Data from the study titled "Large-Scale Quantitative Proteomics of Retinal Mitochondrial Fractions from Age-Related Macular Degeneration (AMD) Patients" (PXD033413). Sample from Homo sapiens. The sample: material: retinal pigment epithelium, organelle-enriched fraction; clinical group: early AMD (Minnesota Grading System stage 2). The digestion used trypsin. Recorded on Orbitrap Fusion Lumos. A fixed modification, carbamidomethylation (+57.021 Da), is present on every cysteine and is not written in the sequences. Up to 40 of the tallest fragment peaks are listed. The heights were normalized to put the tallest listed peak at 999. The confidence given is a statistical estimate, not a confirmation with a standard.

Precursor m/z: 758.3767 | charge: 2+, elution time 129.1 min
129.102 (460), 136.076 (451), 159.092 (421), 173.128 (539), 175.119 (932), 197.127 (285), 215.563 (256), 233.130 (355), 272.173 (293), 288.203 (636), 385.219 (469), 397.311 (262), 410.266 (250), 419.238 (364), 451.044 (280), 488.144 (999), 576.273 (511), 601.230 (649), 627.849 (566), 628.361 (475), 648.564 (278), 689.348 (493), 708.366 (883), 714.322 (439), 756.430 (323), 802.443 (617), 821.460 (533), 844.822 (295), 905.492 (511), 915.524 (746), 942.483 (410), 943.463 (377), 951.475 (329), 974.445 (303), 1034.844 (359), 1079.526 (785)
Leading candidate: CTDQ[-17.0265]LLLLGQTDR
Confidence: 0.70
Runners-up: anything else [0.30]
Marked peaks:
488.144  b(4)
175.119  y(1)
915.524  y(8)
601.230  b(5)
802.443  y(7)
627.849  y(11) 2+
576.273  y(5)
689.348  y(6)
714.322  b(6)